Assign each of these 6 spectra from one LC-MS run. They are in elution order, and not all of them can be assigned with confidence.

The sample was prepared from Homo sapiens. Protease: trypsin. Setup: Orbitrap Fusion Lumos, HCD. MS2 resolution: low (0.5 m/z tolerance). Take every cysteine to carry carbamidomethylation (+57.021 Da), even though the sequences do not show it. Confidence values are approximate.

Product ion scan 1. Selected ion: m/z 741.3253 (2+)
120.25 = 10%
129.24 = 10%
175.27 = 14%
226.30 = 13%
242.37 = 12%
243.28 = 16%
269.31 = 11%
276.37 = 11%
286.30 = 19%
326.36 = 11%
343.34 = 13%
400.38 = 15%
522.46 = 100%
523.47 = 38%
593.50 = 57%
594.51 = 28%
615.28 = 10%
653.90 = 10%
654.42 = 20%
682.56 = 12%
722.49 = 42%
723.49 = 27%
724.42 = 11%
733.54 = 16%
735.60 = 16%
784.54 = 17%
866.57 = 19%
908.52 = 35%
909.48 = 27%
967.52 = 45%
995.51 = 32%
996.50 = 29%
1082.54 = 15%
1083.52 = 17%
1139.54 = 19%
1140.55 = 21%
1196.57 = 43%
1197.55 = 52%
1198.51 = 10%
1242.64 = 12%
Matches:
#1 [Carbamyl]-NQGGSSWEAPYSR (confidence 0.85)
#2 other (confidence 0.15)
Chemical formula: C62H88N20O23 | From protein: DBIRD complex subunit ZNF326 (ZNF326, Q5BKZ1) | Location: 126-138 | Organism: Homo sapiens | Measured neutral mass: 1480.636 Da
Fragment annotation: {"522.46": "y4", "593.50": "y5", "1196.57": "y11", "722.49": "y6", "523.47": "y4 13C", "908.52": "y7", "995.51": "y8", "594.51": "y5 13C", "286.30": "b2", "1139.54": "y10", "1082.54": "y9", "400.38": "b4", "175.27": "y1", "343.34": "b3", "326.36": "b3-NH3", "269.31": "b2-NH3"}

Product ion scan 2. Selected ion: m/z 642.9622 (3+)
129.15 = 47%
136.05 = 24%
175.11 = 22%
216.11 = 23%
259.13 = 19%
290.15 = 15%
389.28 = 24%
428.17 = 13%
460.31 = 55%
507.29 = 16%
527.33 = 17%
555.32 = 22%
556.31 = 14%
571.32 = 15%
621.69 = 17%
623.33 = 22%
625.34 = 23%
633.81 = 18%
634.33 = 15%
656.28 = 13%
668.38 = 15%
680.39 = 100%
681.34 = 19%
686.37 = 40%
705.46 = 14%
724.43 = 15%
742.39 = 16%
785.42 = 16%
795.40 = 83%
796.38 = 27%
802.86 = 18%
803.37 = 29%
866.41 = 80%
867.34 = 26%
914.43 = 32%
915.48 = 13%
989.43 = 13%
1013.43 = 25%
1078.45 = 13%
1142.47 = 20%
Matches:
#1 [Carbamyl]-SKPGAAMVEM[Oxidation]ADGYAVDR (confidence 0.40)
#2 SK[Carbamyl]PGAAMVEM[Oxidation]ADGYAVDR (confidence 0.10)
#3 other (confidence 0.50)
Same sequence; the site is what is uncertain.
Measured neutral mass: 1925.865 Da
Fragment annotation (top candidate): {"680.39": "y6", "795.40": "y7", "866.41": "y8", "460.31": "y4", "686.37": "b7", "914.43": "b9", "796.38": "y7 13C", "867.34": "y8 13C", "1013.43": "y9", "389.28": "y3", "136.05": "Y immonium", "623.33": "y5", "175.11": "y1", "555.32": "b6", "1142.47": "y10", "681.34": "y6 13C", "259.13": "b2", "621.69": "y11++", "527.33": "a6", "507.29": "y9++", "785.42": "b8", "668.38": "b7-H2O", "290.15": "y2", "915.48": "b9 13C"}

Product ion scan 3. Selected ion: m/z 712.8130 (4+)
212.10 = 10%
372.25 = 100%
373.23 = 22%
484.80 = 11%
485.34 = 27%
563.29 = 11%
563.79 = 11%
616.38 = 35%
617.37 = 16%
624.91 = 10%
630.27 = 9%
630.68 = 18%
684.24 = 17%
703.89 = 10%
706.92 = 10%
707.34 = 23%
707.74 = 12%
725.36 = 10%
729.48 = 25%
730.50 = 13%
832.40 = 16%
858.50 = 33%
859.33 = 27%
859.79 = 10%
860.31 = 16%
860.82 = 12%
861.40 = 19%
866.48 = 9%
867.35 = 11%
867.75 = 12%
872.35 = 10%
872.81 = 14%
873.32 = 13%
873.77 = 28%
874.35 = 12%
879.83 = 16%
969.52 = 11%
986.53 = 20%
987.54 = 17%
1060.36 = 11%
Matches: unknown
Measured neutral mass: 2847.223 Da

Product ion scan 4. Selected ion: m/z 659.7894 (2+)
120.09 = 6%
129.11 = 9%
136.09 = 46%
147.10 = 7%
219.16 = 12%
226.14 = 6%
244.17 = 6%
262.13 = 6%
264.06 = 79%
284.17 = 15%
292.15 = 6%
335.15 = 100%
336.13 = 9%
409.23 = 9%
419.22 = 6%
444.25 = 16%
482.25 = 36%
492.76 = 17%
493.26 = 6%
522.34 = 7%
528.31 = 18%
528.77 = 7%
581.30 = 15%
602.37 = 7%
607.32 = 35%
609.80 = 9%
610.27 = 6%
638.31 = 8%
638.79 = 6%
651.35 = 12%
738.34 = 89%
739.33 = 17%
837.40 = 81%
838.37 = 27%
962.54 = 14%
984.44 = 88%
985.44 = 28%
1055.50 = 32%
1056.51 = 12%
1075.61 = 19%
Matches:
#1 [Carbamyl]-GYAFVMYCHK (confidence 0.90)
Chemical formula: C60H83N15O15S2 | From protein: RNA-binding protein 47 (RBM47, A0AV96) | Location: 112-121 | Organism: Homo sapiens | Measured neutral mass: 1317.564 Da
Fragment annotation: {"335.15": "b3", "738.34": "y5", "984.44": "y7", "837.40": "y6", "264.06": "b2", "136.09": "Y immonium", "482.25": "b4", "607.32": "y4", "1055.50": "y8", "985.44": "y7 13C", "838.37": "y6 13C", "528.31": "y8++", "739.33": "y5 13C", "492.76": "y7++", "444.25": "y3", "581.30": "b5", "284.17": "y2", "1056.51": "y8 13C", "609.80": "y9++", "129.11": "y1-H2O", "147.10": "y1", "419.22": "y6++", "120.09": "F immonium"}

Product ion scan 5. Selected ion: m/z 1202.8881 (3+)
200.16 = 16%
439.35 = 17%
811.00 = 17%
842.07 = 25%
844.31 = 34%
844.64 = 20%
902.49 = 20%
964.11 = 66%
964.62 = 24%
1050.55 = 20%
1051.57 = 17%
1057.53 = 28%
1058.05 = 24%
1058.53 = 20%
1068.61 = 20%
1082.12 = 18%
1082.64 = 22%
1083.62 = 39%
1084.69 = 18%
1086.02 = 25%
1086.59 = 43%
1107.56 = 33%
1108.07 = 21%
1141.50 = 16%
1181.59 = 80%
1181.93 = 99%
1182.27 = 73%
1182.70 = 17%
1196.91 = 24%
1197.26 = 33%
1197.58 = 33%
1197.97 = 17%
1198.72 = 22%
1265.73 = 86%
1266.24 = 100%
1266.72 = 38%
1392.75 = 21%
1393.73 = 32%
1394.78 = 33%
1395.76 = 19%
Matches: not identified
Measured neutral mass: 3605.642 Da

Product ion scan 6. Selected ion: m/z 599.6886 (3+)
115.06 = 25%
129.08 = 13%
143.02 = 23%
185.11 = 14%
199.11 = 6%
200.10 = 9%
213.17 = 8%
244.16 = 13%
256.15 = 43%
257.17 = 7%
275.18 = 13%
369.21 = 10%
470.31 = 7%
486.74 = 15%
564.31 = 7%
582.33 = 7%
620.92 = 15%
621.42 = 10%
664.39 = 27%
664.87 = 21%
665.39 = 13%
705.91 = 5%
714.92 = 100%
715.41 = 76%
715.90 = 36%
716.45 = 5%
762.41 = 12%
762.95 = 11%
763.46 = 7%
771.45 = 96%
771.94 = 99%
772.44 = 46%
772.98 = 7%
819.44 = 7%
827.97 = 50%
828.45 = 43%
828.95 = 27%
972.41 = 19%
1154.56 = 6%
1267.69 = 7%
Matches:
#1 [Carbamyl]-VILTSPLIRDELEKK (confidence 0.40)
#2 other (confidence 0.60)
Measured neutral mass: 1796.044 Da
Fragment annotation: {"714.92": "y12++", "771.94": "y13++", "827.97": "y14++", "256.15": "b2", "664.39": "y11++", "115.06": "a1", "143.02": "b1", "620.92": "y10++", "185.11": "b3++", "275.18": "y2", "762.41": "b13++ or y13-H2O++", "369.21": "b3", "470.31": "b4", "705.91": "y12-H2O++"}